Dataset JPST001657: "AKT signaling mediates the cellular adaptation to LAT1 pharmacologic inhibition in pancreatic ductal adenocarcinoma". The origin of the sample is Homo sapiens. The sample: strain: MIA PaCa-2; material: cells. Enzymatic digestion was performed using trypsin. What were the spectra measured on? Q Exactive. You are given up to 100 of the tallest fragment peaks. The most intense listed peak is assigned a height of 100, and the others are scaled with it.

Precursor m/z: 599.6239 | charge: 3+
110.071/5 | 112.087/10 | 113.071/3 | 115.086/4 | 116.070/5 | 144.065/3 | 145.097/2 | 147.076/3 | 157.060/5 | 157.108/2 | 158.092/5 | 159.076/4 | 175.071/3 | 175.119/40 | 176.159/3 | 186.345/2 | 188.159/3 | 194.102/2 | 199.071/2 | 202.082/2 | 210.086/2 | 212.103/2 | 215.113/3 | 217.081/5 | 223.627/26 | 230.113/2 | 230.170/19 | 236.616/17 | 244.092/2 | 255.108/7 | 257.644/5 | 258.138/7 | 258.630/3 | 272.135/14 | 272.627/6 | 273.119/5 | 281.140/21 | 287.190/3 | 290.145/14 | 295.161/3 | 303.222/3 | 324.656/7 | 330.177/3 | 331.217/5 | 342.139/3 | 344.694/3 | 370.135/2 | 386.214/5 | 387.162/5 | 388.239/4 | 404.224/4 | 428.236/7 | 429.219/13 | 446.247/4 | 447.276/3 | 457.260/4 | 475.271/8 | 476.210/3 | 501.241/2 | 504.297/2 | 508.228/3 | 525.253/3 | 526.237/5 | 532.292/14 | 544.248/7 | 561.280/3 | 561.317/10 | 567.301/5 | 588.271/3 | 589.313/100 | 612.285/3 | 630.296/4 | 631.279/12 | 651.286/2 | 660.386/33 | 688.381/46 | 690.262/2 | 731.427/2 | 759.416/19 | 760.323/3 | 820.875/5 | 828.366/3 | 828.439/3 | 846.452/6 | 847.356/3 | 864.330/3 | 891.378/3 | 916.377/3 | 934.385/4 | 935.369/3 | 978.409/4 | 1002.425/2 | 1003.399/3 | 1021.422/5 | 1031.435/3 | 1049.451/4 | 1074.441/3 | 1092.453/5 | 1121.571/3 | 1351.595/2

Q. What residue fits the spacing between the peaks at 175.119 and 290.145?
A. The separation is 115.026, consistent with aspartate (D) at residue mass 115.027.

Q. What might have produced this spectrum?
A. [+229.1629]-TGSGGVASSSESN[+0.9840]RDR
P(correct): 0.99

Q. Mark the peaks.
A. 112.09 R-NH3 immonium | 147.08 SS-CO internal | 157.06 SS-H2O internal | 157.11 y1-H2O | 158.09 y1-NH3 | 159.08 AS internal | 175.07 SS internal | 175.12 y1 | 199.07 SE-H2O internal | 202.08 GSG internal | 215.11 y3-NH3^2 | 217.08 SE internal | 223.63 y3^2 | 230.17 cleaved tag | 272.14 y2-H2O | 272.63 y4-NH3^2 | 273.12 y2-NH3 | 281.14 y4^2 | 290.15 y2 | 303.22 a1 | 324.66 y5^2 | 331.22 b1 | 387.16 N[+0.9840]RD internal | 388.24 b2 | 428.24 y3-H2O | 429.22 y3-NH3 | 446.25 y3 | 447.28 a3 | 457.26 b3-H2O | 475.27 b3 | 476.21 y8^2 | 504.30 a4 | 532.29 b4 | 544.25 y4-NH3 | 561.32 a5 | 589.31 b5 | 630.30 y5-H2O | 631.28 y5-NH3 | 660.39 a6 | 688.38 b6 | 731.43 a7 | 759.42 b7 | 760.32 y6-NH3 | 828.44 b8-H2O | 846.45 b8 | 847.36 y7-NH3 | 934.39 y8-NH3 | 1021.42 y9-NH3 | 1092.45 y10-NH3

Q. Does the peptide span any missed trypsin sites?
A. Uncut after R14; total 1.

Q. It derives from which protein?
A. Splicing factor 3A subunit 2 (SF3A2, Q15428), residues 11 to 26.

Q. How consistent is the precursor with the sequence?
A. Referenced to the computed m/z of 599.6239, the error is 0.0 ppm.